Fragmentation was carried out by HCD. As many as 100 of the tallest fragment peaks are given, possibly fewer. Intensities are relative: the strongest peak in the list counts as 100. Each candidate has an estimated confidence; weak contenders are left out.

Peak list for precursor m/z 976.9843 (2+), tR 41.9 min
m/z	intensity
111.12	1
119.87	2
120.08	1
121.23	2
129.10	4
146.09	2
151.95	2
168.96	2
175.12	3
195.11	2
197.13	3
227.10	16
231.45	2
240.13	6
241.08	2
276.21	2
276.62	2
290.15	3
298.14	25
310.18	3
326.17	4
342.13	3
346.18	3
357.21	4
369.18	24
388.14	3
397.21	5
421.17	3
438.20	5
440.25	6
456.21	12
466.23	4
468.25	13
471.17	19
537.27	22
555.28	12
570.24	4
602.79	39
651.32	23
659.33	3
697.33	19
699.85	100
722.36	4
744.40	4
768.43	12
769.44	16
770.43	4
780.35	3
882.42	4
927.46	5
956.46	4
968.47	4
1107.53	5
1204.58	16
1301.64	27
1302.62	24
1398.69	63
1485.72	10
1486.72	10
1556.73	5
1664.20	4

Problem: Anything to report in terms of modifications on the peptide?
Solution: No, there is none to report.

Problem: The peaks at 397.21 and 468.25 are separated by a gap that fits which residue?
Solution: That is a gap of 71.04, so it matches alanine (A) (residue mass 71.04).

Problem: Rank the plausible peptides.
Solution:
#1 VPEAASPPPPQGQPYFDR: firm

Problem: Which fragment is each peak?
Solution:
175.12: y1
290.15: y2
697.33: y5
882.42: y7
1107.53: y9
1204.58: y10
602.79: y10^2
1301.64: y11
651.32: y11^2
1398.69: y12
699.85: y12^2
1485.72: y13
927.46: y17^2
197.13: b2
326.17: b3
397.21: b4
468.25: b5
555.28: b6
537.27: b6-H2O
440.25: a5
968.47: p-NH3^2
195.11: internal PP
227.10: internal PE
298.14: internal PEA
369.18: internal PEAA
456.21: internal PEAAS
120.08: Imm-F
1486.72: y13 iso1